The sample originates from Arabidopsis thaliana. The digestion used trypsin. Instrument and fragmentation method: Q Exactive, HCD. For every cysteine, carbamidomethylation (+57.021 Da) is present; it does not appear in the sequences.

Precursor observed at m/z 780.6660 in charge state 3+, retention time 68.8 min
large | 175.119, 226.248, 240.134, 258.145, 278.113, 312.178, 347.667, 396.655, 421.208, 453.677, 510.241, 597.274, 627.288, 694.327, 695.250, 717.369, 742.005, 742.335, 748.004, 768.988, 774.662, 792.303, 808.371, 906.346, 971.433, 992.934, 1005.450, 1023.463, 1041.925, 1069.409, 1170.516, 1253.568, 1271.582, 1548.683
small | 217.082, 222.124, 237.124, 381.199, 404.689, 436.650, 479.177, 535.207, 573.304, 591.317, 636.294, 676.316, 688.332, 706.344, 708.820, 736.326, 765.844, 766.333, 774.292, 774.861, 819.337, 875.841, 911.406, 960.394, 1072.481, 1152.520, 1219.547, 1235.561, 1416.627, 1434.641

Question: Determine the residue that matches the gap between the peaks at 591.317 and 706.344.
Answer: Delta = 115.027; match: aspartate (D) (residue mass 115.027).

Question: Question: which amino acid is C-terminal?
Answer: Arginine, written R.

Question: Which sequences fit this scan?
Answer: {"EKYGLDTSEFTYNPSES(+79.97)HR": "99%"}

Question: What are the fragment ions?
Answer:
mz,ion
175.119,y1
217.082,int. DT
240.134,b2-18
258.145,b2
278.113,int. YN
312.178,y2
347.667,y6-98^2+
381.199,y3-98
396.655,y6^2+
404.689,y7-98^2+
421.208,b3
453.677,y7^2+
479.177,y3
510.241,y4-98
535.207,y8^2+
573.304,b5-18
591.317,b5
597.274,y5-98
627.288,b11-18^2+
636.294,b11^2+
688.332,b6-18
694.327,y6-98
695.250,y5
706.344,b6
708.820,b12-18^2+
748.004,precursor-98^3+
765.844,b13-18^2+
766.333,b13-17^2+
774.292,y6-18
774.662,precursor-18^3+
792.303,y6
808.371,y7-98
906.346,y7
911.406,y16-98^2+
960.394,y16^2+
971.433,y8-98
992.934,y17-98^2+
1005.450,b9-18
1023.463,b9
1041.925,y17^2+
1069.409,y8
1072.481,y9-98
1152.520,b10-18
1219.547,y10-98
1253.568,b11-18
1271.582,b11
1416.627,b12-18
1434.641,b12
1548.683,b13

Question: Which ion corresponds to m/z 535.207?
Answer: Peak at m/z 535.207, assigned y8^2+: the last 8 residues (YNPSESHR), charge 2+.

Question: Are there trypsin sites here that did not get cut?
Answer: Missed after K2; count 1.

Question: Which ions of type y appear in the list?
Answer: y1, y2, y3, y5, y6, y7, y8, y16 and y17.

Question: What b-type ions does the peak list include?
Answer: b2, b3, b5, b6, b9, b11, b12 and b13.